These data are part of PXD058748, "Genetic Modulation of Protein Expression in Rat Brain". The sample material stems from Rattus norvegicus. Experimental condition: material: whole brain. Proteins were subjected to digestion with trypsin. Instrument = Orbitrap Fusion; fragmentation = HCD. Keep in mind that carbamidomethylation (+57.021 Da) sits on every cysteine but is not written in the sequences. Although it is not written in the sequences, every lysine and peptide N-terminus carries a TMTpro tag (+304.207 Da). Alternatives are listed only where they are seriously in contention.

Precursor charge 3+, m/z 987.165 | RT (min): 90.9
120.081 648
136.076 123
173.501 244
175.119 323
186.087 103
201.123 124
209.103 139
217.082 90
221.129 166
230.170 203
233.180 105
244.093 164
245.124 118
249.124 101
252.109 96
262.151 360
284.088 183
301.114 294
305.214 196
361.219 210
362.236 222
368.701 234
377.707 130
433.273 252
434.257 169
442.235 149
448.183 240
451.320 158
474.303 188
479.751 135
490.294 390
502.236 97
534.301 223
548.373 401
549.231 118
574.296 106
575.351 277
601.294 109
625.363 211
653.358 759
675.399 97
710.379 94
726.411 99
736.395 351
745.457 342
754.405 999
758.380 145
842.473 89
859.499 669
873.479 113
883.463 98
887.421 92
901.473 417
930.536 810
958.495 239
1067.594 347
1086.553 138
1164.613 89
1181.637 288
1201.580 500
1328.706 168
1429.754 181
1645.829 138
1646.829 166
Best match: GAGYTFGQDISETFNHANGLTLVSR
Conf.: very high, 99%
Modifications: only the fixed ones | Chemical formula: C124[13C]7H200N34[15N]2O42 | Matched intensity: 81% | Backbone bonds with an ion: 22 of 24 | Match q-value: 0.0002 | Observed mass: 2958.473 Da | Order not fixed by the main ion series: S11-E12, G19-L20
Interpreted peaks:
120.081 648 imm(F)
136.076 123 imm(Y)
173.501 244 none
175.119 323 y1
186.087 103 GQ internal
201.123 124 IS internal
209.103 139 HA internal
217.082 90 SE internal
221.129 166 TF-CO internal
230.170 203 none
233.180 105 none
244.093 164 QD internal
245.124 118 y2-NH3
249.124 101 TF internal
252.109 96 NH internal
262.151 360 y2
284.088 183 none
301.114 294 GQD internal
305.214 196 whole tag
361.219 210 y3
362.236 222 b1
368.701 234 none
377.707 130 none
433.273 252 b2
434.257 169 none
442.235 149 none
448.183 240 FGQD internal
451.320 158 none
474.303 188 y4
479.751 135 none
490.294 390 b3
502.236 97 none
534.301 223 y10++
548.373 401 none
549.231 118 none
574.296 106 none
575.351 277 y5
601.294 109 none
625.363 211 a4
653.358 759 b4
675.399 97 none
710.379 94 none
726.411 99 a5
736.395 351 b5-H2O
745.457 342 y7
754.405 999 b5
758.380 145 none
842.473 89 y8-NH3
859.499 669 y8
873.479 113 a6
883.463 98 b6-H2O
887.421 92 none
901.473 417 b6
930.536 810 y9
958.495 239 b7
1067.594 347 y10
1086.553 138 b8
1164.613 89 y11-NH3
1181.637 288 y11
1201.580 500 b9
1328.706 168 y12
1429.754 181 y13
1645.829 138 y15
1646.829 166 y15 isotope